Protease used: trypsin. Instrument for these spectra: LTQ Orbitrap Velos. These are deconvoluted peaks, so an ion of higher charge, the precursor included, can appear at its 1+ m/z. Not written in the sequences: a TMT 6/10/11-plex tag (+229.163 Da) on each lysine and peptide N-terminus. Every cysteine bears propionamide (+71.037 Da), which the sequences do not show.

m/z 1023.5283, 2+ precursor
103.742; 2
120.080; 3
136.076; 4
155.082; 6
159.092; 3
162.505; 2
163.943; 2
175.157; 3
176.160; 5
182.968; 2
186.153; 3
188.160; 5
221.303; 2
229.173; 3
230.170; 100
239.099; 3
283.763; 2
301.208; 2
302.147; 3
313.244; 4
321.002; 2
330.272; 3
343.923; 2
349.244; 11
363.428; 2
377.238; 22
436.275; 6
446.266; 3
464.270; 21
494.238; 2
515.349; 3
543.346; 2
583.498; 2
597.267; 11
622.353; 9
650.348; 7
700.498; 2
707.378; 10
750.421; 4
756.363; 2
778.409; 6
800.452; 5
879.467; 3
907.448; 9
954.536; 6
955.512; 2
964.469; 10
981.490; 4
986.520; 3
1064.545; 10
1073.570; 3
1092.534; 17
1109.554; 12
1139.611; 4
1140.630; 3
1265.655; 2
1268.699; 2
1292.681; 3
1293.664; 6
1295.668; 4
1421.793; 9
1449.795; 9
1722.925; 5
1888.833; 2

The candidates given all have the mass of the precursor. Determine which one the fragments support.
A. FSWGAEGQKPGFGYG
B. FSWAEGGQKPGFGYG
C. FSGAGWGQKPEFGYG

It is A, FSWGAEGQKPGFGYG. Matched b and y ion counts: 13 for A, 11 for B and 3 for C.

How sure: very strong, 99%
Interpreted peaks:
239.10 y2
597.27 y6
954.54 y7
1139.61 y9
377.24 b1
464.27 b2
650.35 b3
707.38 b4
778.41 b5
907.45 b6
964.47 b7
1092.53 b8
1449.80 b9
446.27 b2-H2O
349.24 a1
436.28 a2
622.35 a3
1421.79 a9
155.08 int. PG
543.35 int. GQK
120.08 immonium F
136.08 immonium Y
159.09 immonium W
230.17 intact tag